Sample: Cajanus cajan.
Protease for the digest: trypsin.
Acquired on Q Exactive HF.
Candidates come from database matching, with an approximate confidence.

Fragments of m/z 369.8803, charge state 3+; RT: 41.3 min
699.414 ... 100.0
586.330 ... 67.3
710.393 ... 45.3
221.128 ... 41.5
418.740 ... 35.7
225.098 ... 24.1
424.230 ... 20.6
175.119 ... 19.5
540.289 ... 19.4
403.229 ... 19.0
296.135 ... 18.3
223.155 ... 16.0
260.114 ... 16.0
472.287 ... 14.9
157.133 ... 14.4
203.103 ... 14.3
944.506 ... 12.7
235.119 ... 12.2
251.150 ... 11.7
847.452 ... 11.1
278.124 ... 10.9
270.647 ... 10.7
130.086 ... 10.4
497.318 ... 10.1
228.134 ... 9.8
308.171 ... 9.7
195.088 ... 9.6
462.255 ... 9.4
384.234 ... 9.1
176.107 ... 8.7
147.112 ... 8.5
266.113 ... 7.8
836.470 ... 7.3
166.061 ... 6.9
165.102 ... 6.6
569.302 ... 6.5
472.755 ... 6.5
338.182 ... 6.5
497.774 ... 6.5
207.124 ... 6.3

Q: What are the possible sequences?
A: IASHLNLRPS
Confidence: 99%
Not ruled out: -

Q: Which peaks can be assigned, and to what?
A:
ion	m/z
a2	157.133
y2	203.103
internal-HL-CO	223.155
internal-SH	225.098
y4-NH3++	228.134
internal-HL	251.150
internal-ASH-H2O	278.124
internal-ASH	296.135
internal-SHL	338.182
internal-NLR	384.234
y7++	418.740
y8++	462.255
y4	472.287
internal-LNLR	497.318
y9++	497.774
y5-NH3	569.302
y5	586.330
y6	699.414
y7	836.470

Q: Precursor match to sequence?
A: theoretical_mz=369.8805; error=-0.5 ppm.